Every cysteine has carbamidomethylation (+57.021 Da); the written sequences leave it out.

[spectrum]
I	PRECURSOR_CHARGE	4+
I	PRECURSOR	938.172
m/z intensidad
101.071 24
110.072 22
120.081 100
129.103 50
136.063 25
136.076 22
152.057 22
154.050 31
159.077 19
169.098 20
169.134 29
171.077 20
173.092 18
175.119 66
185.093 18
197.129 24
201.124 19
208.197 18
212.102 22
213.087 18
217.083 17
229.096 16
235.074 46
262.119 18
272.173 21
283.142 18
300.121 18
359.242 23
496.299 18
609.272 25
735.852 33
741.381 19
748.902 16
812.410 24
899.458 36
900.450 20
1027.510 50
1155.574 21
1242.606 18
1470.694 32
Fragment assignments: -
Top candidate: not identified
Neutral mass: 3748.659 Da

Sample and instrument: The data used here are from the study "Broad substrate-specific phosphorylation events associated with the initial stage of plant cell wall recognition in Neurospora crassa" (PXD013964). Organism(s): Neurospora crassa. The sample: strain: FGSC 2489; genotype: wild type; medium: Vogel's salts, pre-grown on 2% sucrose; treatment: D-glucose; dose: 2 mM; time: 2 minute; extract: IMAC phosphopeptide enrichment. MS instrument: Q Exactive.